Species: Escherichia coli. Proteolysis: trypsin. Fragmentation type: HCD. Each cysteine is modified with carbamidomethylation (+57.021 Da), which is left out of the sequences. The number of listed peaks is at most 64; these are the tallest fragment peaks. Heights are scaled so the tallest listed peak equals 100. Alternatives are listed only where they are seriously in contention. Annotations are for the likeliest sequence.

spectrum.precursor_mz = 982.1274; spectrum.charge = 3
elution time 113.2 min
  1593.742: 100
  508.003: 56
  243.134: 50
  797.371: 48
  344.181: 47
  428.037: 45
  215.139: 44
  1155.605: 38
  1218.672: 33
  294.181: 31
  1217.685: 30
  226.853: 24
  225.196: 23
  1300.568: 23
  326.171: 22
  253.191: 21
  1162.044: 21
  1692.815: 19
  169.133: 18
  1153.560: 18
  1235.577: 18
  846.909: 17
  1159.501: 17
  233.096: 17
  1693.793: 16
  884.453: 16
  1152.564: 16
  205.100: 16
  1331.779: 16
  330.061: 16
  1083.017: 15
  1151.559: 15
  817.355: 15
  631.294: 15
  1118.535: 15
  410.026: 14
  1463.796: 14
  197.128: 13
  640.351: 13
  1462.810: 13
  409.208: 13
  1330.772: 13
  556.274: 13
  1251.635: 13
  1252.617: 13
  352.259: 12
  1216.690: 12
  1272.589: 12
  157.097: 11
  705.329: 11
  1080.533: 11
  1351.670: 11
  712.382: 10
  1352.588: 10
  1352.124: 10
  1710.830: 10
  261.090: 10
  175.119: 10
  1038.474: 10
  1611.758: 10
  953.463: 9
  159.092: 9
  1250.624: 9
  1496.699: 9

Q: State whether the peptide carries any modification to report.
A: No modifications to list.

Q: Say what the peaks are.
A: 294.181 is y2+ +FK, 409.208 is y3+ +D, 556.274 is y4+ +F, 884.453 is y7+ +TNL, 1159.501 is y9+ +CD, 1272.589 is y10+ +L, 705.329 is y11++ +H, 1496.699 is y12+ +S, 1593.742 is y13+ +P, 797.371 is y13++, 1692.815 is y14+ +V, 846.909 is y14++, 953.463 is y16++ +NV, 1083.017 is y18++ +MQ, 1118.535 is y19++ +A, 1162.044 is y20++ +S, 1235.577 is y21++ +F, 243.134 is b2+ +IE, 344.181 is b3+ +T, 326.171 is b3-H2O+, 215.139 is a2+, 169.133 is int. VP-CO, 197.128 is int. VP, 205.100 is int. TM-CO, 233.096 is int. TM

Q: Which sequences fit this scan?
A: IETMFSAMQNVVPSHLCDTNLFDFK
Confidence: firm, 99%

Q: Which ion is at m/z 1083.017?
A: At m/z 1083.017: y18++, corresponding to the last 18 residues (MQNVVPSHLCDTNLFDFK), charge 2+.